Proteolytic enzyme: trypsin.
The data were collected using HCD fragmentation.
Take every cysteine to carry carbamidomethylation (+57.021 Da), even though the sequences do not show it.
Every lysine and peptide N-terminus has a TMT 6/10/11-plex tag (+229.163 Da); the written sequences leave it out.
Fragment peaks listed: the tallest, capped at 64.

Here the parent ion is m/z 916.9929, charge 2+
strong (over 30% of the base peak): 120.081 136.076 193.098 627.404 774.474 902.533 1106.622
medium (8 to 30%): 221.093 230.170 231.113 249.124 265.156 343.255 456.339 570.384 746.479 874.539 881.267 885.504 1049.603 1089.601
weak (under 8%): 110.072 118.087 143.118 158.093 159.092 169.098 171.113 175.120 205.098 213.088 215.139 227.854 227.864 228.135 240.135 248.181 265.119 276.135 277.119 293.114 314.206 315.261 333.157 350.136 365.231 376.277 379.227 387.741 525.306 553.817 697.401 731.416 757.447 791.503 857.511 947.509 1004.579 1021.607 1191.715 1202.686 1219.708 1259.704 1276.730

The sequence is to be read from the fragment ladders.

Precursor: m/z 916.9929; charge: 2+; neutral mass: 1831.971 Da.

b series from the N-terminal end, starting value H+ (1.007):
b1 343.255: +342.248 = L/I with the terminal +229.16
b2 456.339: +113.084 = L/I
b3 570.384: +114.045 = N
b4 627.404: +57.020 = G
b5 774.474: +147.070 = F
b6 902.533: +128.059 = Q
b7 1049.603: +147.070 = F
b8 1106.622: +57.019 = G
b9 1219.708: +113.086 = L/I
b10 1276.730: +57.022 = G
MH+ minus water minus the last b ion: 538.24 = a gap of unknown composition

Together the steps give LLNGFQFGLG[gap 538.24], with each open stretch written as its mass. Read L as L or I.

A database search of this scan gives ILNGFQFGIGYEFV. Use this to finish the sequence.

Gap 538.24 -> YEFV (538.243)
Its calculated mass is 1831.971 Da, and the precursor gives 1831.971.

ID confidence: 99%
Interpreted peaks: {"y1": 118.09, "Imm-F": 120.08, "Imm-Y": 136.08, "int. GI-CO": 143.12, "int. GI": 171.11, "int. GY-CO": 193.10, "int. GF": 205.10, "int. GY": 221.09, "int. LN": 228.14, "intact tag": 230.17, "int. EF-CO": 249.12, "int. YE-CO": 265.12, "y2": 265.16, "int. FQ": 276.14, "int. EF": 277.12, "int. YE": 293.11, "a1": 315.26, "int. GFQ": 333.16, "b1": 343.26, "int. GYE": 350.14, "b2": 456.34, "b3": 570.38, "b4": 627.40, "a5": 746.48, "b5-NH3": 757.45, "b5": 774.47, "a6": 874.54, "b6-NH3": 885.50, "b6": 902.53, "a7": 1021.61, "b7": 1049.60, "b8-NH3": 1089.60, "b8": 1106.62, "a9": 1191.72, "b9-NH3": 1202.69, "b9": 1219.71, "b10-NH3": 1259.70, "b10": 1276.73}